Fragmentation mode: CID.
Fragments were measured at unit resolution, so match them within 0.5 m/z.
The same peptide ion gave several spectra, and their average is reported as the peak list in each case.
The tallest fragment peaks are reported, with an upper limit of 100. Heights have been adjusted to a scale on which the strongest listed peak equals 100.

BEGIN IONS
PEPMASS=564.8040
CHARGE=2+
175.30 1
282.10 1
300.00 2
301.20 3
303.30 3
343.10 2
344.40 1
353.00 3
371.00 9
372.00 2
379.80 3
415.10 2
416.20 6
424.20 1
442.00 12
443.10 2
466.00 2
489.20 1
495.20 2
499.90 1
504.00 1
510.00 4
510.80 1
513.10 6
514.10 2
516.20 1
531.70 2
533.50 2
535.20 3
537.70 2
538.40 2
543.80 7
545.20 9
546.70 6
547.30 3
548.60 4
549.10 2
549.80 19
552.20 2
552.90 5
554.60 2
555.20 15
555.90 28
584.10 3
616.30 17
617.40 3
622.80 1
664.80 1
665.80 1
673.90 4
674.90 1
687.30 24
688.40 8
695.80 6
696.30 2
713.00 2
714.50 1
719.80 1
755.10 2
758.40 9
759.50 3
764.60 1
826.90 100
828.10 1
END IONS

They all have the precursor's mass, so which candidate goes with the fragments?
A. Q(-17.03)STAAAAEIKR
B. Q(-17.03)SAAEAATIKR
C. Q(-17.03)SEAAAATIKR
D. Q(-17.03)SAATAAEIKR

Q(-17.03)STAAAAEIKR, labeled A.

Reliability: confident, 99%
Identified fragments: 416.20: y3, 545.20: y4, 616.30: y5, 687.30: y6, 758.40: y7, 379.80: y7²⁺, 415.10: y8²⁺, 371.00: b4, 442.00: b5, 513.10: b6, 584.10: b7, 353.00: b4-H2O, 696.30: b8-NH3, 343.10: a4, 555.90: p-H2O²⁺, 372.00: b4 13C, 443.10: b5 13C, 514.10: b6 13C, 617.40: y5 13C, 688.40: y6 13C, 759.50: y7 13C